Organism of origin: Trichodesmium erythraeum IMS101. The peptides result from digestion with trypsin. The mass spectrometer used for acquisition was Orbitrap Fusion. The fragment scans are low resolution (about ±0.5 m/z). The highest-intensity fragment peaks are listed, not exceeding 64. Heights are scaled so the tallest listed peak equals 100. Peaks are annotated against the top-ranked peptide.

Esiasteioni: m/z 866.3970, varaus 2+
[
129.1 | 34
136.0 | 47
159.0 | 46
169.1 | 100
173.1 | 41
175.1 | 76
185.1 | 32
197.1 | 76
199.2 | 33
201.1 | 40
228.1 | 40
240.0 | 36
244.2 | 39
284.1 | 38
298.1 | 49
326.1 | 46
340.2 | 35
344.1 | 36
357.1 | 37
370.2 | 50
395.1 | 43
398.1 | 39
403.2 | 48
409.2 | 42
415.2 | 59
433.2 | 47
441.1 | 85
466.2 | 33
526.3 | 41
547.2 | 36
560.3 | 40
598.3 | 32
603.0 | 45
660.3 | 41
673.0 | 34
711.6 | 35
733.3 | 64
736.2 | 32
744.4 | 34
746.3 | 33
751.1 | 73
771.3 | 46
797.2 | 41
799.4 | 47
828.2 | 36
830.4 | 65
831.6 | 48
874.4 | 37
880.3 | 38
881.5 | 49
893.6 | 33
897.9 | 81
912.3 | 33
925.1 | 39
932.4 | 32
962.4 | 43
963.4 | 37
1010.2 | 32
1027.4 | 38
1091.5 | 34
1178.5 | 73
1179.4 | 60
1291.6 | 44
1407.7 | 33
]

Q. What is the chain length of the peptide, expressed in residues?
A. The peptide has 14 residues.

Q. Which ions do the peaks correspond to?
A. 175.1: y(1) +R, 409.2: y(3) +SF, 799.4: y(6) +FQD, 962.4: y(7) +Y, 1091.5: y(8) +E, 1178.5: y(9) +S, 1291.6: y(10) +L, 197.1: b(2) +PV, 326.1: b(3) +E, 441.1: b(4) +D, 169.1: a(2), 298.1: a(3), 136.0: immonium Y, 1179.4: y(9) 13C

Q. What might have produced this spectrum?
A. PVEDLSEYFQDSFR, probability 0.99

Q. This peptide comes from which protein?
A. ORC1/DEAH AAA+ ATPase domain-containing protein (Tery_1783, Q114N2), residues 187 to 200.